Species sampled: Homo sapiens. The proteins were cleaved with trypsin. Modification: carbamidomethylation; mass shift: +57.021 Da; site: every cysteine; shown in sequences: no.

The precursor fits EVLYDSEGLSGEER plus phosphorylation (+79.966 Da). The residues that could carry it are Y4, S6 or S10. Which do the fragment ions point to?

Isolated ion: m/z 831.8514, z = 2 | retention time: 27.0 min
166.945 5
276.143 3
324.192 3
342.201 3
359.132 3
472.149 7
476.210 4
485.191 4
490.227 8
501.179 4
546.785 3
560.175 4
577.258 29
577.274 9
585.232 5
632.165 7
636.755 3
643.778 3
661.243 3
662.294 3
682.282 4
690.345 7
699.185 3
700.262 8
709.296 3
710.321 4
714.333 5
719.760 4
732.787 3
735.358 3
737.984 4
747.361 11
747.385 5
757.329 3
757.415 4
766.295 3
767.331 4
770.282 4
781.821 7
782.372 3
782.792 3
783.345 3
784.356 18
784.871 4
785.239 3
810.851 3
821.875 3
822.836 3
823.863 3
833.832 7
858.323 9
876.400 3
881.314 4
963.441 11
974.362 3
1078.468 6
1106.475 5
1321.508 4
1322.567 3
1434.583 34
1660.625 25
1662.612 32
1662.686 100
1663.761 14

The residue carrying it is Y4: EVLY(+79.97)DSEGLSGEER. It is Y4, and not S6, that fits b5 at 700.262, y9 at 963.441 and y10 at 1078.468. The fragment evidence, y5 at 577.258, y7 at 747.361 and y9 at 963.441, agrees with Y4 but not with S10.

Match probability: 99%
Assignments: 1662.686 is precursor, 1434.583 is y12, 577.258 is y5, 963.441 is y9, 747.361 is y7, 700.262 is b5, 490.227 is y4, 690.345 is y6, 472.149 is internal-LY(+79.97)D, 1078.468 is y10, 585.232 is b4, 1321.508 is y11, 767.331 is y13++, 324.192 is b3-H2O, 342.201 is b3, 876.400 is y8, 822.836 is precursor-H2O++